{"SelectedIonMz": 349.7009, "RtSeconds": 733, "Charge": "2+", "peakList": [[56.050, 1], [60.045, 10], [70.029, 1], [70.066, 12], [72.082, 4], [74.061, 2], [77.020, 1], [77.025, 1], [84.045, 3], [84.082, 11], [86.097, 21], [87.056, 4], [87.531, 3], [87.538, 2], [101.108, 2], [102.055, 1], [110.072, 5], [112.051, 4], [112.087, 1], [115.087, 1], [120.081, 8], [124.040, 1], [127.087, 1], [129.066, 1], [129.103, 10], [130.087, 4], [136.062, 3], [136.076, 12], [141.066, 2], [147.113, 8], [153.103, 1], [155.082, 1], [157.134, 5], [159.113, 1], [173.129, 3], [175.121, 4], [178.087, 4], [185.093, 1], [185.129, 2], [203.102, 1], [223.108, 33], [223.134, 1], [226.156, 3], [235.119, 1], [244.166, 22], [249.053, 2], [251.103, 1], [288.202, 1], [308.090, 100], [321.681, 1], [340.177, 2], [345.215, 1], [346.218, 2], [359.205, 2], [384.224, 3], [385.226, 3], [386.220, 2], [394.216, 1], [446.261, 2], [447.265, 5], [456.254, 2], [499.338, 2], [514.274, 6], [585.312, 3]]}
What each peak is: 175.121 = y1 +R, 386.220 = y4 +GPG, 514.274 = y6 +GA, 585.312 = y7 +A, 185.129 = b2 +LA, 157.134 = a2, 70.066 = Imm-P, 86.097 = Imm-L/I, 112.087 = Imm-R-NH3
Top candidate: LAGAGPGR
Certainty: 0.80
Runners-up: LAGPGQR (0.10)
More than one sequence is compatible with the scan.
Neutral mass: 697.387 Da

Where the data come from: Species of origin: Homo sapiens. Conditions of this sample: treatment: vehicle (DMSO); time: 7 h; method: label-free. Protease for the digest: trypsin. The peptide ions were fragmented by HCD.